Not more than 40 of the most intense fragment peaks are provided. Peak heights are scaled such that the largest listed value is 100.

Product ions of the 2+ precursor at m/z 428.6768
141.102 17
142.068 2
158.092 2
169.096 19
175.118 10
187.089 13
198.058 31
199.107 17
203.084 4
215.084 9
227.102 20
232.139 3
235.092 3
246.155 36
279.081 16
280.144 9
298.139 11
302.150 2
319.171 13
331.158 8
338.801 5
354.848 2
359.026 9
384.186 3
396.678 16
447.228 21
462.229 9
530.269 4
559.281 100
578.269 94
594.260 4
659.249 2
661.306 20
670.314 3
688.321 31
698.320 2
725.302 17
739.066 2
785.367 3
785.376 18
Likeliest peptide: MM[+15.9949]MQSGR (confidence 95%)
Mods: oxidation on M2; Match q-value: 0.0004; Order not fixed by the main ion series: none
Marked peaks:
| m/z | ion |
|---|---|
| 158.092 | y1-NH3 |
| 175.118 | y1 |
| 215.084 | b2-CH4SO |
| 232.139 | y2 |
| 279.081 | b2 |
| 319.171 | y3 |
| 396.678 | prec-CH4SO²⁺ |
| 447.228 | y4 |
| 578.269 | y5 |
| 661.306 | y6-CH4SO |
| 725.302 | y6 |

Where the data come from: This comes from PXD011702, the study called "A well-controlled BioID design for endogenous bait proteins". Sample from Homo sapiens. HCT116 cells, doxorubicin 1 µM and biotin 50 µM for 24 h, RIPA lysis, streptavidin bead enrichment of biotinylated proteins, on-bead trypsin digestion, label-free LC-MS/MS on Q Exactive (HCD). Recorded for this sample: strain: HCT116; material: cells; treatment: doxorubicin and biotin; dose: doxorubicin 1 µM; biotin 50 µM; time: 24 h; medium: McCoy's 5A with dialyzed FBS; extract: streptavidin enrichment of biotinylated proteins. The digesting enzyme was trypsin. The instrument in this experiment was Q Exactive. Note that fragments of known charge are reported as if singly charged.